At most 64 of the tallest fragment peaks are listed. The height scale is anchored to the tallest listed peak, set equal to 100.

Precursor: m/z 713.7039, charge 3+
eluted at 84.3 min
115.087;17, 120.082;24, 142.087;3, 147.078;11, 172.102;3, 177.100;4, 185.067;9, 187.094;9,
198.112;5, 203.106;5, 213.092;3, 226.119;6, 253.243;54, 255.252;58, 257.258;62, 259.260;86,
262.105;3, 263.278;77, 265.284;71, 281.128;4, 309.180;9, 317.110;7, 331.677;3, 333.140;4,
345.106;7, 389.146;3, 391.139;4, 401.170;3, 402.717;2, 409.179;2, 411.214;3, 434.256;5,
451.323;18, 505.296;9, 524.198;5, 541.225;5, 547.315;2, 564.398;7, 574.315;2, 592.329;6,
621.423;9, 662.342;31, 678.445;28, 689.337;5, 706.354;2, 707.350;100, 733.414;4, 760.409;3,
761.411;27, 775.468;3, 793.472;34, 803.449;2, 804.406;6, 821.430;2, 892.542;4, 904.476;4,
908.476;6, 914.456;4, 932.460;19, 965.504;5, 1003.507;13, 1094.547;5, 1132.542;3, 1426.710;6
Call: (tmtpro)-EASDPQAEDVDGGLK(tmtpro)
How sure: 99%
Other contenders: none in contention
Mods: a TMTpro tag on the N-terminus and a TMTpro tag on K15
Precursor mass error: -4.2 ppm
Explained intensity: 29%
Bond coverage: 14 of 14
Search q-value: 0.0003
Precursor neutral mass: 2138.090 Da
Interpreted peaks: 434.256 b1, 451.323 y1, 505.296 b2, 541.225 PQAED internal, 564.398 y2, 574.315 b3-H2O, 592.329 b3, 621.423 y3, 678.445 y4, 689.337 b4-H2O, 707.350 b4, 775.468 y5-H2O, 793.472 y5, 804.406 b5, 892.542 y6, 914.456 b6-H2O, 932.460 b6, 1003.507 b7, 1132.542 b8

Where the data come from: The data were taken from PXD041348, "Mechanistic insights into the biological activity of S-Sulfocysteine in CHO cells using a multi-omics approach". Species sampled: Cricetulus griseus. Proteolysis was carried out with trypsin. Instrument | timsTOF Pro.